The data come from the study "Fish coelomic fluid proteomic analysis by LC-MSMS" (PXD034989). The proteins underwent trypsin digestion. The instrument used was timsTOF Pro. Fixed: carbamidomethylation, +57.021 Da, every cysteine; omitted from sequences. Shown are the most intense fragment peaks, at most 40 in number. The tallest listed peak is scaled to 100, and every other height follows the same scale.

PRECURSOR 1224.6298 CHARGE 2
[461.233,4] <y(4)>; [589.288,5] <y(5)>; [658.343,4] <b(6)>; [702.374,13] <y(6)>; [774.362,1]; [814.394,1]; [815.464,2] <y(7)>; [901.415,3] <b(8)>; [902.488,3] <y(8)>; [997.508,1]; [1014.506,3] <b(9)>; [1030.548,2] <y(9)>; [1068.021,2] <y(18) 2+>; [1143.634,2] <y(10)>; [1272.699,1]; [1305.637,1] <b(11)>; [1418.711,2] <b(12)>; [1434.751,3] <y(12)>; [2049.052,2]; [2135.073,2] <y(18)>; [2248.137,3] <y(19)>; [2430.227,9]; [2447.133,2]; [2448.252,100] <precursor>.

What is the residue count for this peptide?
Its length is 21 residues.

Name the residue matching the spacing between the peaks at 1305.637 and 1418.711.
The gap is 113.074, which matches leucine or isoleucine (L/I), residue mass 113.084.

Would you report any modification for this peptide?
No modification to report.

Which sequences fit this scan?
- SILSQEDQIYQLQSILQANEK [99%]

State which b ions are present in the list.
b6, b8, b9, b11 and b12.